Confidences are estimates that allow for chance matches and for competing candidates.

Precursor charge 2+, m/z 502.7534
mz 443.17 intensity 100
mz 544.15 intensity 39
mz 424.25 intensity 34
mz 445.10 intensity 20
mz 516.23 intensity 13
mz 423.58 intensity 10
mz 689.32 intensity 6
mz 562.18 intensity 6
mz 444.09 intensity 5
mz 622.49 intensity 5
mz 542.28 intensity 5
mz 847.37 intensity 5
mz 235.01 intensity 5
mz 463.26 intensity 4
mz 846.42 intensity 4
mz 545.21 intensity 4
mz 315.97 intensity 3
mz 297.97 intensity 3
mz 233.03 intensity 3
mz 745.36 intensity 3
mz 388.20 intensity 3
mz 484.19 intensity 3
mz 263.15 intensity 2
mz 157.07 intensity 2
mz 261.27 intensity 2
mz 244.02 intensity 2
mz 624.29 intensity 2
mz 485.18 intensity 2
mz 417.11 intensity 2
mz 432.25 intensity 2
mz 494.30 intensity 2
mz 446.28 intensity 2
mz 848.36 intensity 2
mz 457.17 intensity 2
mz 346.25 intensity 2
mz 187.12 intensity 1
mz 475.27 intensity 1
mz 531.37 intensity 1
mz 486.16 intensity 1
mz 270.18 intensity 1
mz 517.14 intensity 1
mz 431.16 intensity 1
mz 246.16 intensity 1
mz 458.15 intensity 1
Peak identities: y4 = 443.17; y5 +V = 542.28; y6 +F = 689.32; b2 +EW = 315.97; b3 +F = 463.26; b4 +V = 562.18; y1-H2O = 157.07; b2-H2O = 297.97; b3-H2O = 445.10; b4-H2O = 544.15; y4 isotope = 444.09; b3-H2O isotope = 446.28
Peptide call: EWFVPGNR (99%)
Elemental formula: C47H65N13O12
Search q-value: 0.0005
Protein: Methionyl-tRNA formyltransferase (fmt, Q8X8F1)
Residues whose order the peaks leave open: E1-W2, P5-R8

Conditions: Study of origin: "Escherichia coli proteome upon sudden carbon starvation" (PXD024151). The specimen is from Escherichia coli. Experimental condition: material: cells. Peptides were produced with trypsin as the protease. For these measurements the instrument was LTQ Orbitrap Elite and fragmentation was done by CID. Low-resolution MS/MS; allow 0.5 m/z on fragment masses.